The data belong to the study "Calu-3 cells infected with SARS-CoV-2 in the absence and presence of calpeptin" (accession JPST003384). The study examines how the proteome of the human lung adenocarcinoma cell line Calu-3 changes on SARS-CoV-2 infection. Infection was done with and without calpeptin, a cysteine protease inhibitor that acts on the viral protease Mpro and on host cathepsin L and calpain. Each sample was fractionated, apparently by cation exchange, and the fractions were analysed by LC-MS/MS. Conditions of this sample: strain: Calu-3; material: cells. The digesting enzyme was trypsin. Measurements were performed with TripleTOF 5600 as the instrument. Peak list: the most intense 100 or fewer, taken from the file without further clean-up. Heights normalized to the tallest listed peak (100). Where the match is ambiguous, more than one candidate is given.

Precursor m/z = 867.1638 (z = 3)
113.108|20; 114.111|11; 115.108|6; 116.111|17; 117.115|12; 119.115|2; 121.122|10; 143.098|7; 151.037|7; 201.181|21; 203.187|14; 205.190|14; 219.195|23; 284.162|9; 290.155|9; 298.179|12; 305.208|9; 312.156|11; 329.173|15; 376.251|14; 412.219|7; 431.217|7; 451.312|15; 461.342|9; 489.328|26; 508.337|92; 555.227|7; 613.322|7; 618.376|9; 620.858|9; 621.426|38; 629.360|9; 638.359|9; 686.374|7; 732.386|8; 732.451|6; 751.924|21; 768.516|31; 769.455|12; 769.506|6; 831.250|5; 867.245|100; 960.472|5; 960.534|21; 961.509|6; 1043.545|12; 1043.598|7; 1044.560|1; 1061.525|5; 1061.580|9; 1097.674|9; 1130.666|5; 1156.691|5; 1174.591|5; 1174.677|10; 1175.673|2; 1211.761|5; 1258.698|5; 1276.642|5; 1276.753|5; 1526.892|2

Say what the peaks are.
451.312: y1 +K[+304.2054]
508.337: y2 +G
621.426: y3 +L
376.251: b1 +[+304.2054]-A
489.328: b2 +I
618.376: b3 +E
960.534: b6 +NID
1061.580: b7 +T
1174.677: b8 +L
1258.698: b9-17
461.342: a2
431.217: internal-DTLT
113.108: reporter
114.111: reporter
115.108: reporter
116.111: reporter
117.115: reporter
119.115: reporter
121.122: reporter
1175.673: b8 M+1

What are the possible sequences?
[+304.2054]-AIENIDTLTNLESLFLGK[+304.2054]
Match confidence: 0.99